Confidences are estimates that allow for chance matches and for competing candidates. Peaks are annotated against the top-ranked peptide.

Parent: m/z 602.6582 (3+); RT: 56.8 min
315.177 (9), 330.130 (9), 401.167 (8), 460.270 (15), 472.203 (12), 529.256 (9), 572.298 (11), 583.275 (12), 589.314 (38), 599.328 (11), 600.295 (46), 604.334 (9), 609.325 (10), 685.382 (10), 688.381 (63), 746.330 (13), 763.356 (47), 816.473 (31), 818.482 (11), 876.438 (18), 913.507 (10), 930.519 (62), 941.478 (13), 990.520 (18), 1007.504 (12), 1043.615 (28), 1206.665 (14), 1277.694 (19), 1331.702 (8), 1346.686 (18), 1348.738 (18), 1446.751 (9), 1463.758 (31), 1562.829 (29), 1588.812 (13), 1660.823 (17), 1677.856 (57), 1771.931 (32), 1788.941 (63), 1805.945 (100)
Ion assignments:
* 1805.945 = parent
* 688.381 = y6
* 930.519 = y8
* 1677.856 = y15
* 763.356 = b7
* 600.295 = b6
* 589.314 = y5
* 816.473 = y7
* 1463.758 = y13
* 1562.829 = y14
* 1277.694 = y11
* 876.438 = b8
* 1346.686 = b12
* 1348.738 = y12
* 1660.823 = y15-NH3
* 460.270 = y4
* 1206.665 = y10
* 746.330 = b7-NH3
* 1588.812 = b14
* 572.298 = a6
* 609.325 = b11++
* 529.256 = b5
* 1331.702 = y12-NH3
Best candidate: KDVDAAYLNKVELEAK [almost certain, 99%]
PTMs: none
Theoretical neutral mass: 1804.9571 Da
Bond coverage: 13 of 15
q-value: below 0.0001
Protein match: Keratin, type II cytoskeletal 4 (KRT4, P19013)
Organism: Homo sapiens
Neutral mass: 1804.953 Da

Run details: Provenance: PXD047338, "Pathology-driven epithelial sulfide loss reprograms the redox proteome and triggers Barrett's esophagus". Species of origin: Homo sapiens. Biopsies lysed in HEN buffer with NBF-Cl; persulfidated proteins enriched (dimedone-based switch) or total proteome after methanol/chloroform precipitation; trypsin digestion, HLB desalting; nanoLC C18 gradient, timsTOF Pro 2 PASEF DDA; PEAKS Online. Experimental condition: material: esophageal biopsy. Digestion enzyme: trypsin. The instrument in this experiment was timsTOF Pro 2.